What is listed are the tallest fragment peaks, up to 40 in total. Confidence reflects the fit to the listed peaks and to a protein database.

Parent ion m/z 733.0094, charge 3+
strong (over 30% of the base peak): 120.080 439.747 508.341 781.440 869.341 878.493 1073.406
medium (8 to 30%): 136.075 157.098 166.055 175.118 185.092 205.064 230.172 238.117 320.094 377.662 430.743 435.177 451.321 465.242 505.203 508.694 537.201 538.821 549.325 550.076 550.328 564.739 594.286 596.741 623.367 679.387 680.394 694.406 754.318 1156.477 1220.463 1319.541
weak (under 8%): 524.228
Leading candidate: (tmtpro)-C(cam)EC(cam)DM(ox)GFVPSADGK(tmtpro)
Estimated confidence: 99%
Mods: a TMTpro tag on the N-terminus, carbamidomethylation on C1, carbamidomethylation on C3, oxidation on M5 and a TMTpro tag on K14; Elemental formula: C79[13C]14H147N19[15N]4O31S3; Monoisotopic mass: 2196.0147 Da; Precursor mass error: -3.8 ppm; Share of listed intensity explained: 71%; Bonds covered: 12 of 13; Observed mass: 2196.006 Da; Stretches of unproven order: M5-G6
Peak annotations:
120.08	Imm-F
157.10	int. PS-CO
185.09	int. PS
205.06	int. M(ox)G
320.09	int. DM(ox)G
430.74	y6-H2O 2+
439.75	y6 2+
451.32	y1
465.24	b1
508.34	y2
594.29	b2
623.37	y3
694.41	y4
754.32	b3
781.44	y5
869.34	b4
878.49	y6
1073.41	b6
1156.48	b7-CH4SO
1220.46	b7
1319.54	b8

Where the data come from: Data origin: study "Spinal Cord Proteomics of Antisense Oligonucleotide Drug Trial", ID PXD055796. The sample analysed here came from Homo sapiens. Experimental condition: run type: fraction series; material: spinal cord tissue; extract: high-pH reversed-phase peptide fraction; fraction: 56. Proteolytic enzyme: trypsin. The mass spectrometer used was Orbitrap Astral, with HCD as the fragmentation method.